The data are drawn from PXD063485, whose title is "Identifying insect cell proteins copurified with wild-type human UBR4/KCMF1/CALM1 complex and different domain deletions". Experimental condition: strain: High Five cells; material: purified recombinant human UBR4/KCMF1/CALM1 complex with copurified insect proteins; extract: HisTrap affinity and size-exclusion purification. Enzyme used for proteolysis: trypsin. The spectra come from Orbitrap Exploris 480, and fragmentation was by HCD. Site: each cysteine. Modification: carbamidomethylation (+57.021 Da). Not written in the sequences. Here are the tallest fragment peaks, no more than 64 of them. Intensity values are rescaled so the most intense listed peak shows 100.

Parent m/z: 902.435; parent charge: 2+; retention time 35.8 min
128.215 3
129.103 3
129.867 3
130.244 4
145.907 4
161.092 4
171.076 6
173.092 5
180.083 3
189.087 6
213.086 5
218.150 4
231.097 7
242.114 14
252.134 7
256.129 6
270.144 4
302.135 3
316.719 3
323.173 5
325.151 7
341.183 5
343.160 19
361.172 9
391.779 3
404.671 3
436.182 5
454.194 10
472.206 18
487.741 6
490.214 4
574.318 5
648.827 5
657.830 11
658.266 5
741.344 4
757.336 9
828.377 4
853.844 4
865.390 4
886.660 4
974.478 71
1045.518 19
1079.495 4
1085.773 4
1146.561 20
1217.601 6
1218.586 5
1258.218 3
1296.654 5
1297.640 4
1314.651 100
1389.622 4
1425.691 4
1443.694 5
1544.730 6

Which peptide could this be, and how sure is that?
STATEPATAPSSEEQVAK
How sure: secure

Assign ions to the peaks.
218.150 [y2 +AK] | 574.318 [y5 +EQV] | 974.478 [y9] | 487.741 [y9^2+] | 1045.518 [y10 +A] | 1146.561 [y11 +T] | 1217.601 [y12 +A] | 1314.651 [y13 +P] | 657.830 [y13^2+] | 1443.694 [y14 +E] | 1544.730 [y15 +T] | 189.087 [b2 +ST] | 361.172 [b4 +AT] | 490.214 [b5 +E] | 129.103 [y1-H2O] | 648.827 [y13-H2O^2+] | 1425.691 [y14-H2O] | 171.076 [b2-H2O] | 242.114 [b3-H2O] | 343.160 [b4-H2O] | 472.206 [b5-H2O] | 741.344 [b8-H2O] | 161.092 [a2] | 173.092 [internal TA] | 213.086 [internal TE-H2O] | 231.097 [internal TE] | 252.134 [internal PAT-H2O] | 256.129 [internal APS] | 270.144 [internal PAT] | 302.135 [internal ATE] | 341.183 [internal PATA] | 658.266 [internal PSSEEQ]

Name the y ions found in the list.
y2, y5, y9, y10, y11, y12, y13, y14 and y15.

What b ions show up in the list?
b2, b4 and b5.

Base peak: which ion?
The ion observed at m/z 1314.651 is y13. It represents the last 13 residues (PATAPSSEEQVAK), charge 1+.

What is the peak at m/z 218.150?
The annotation at m/z 218.150 is y2, which stands for the last 2 residues (AK), charge 1+.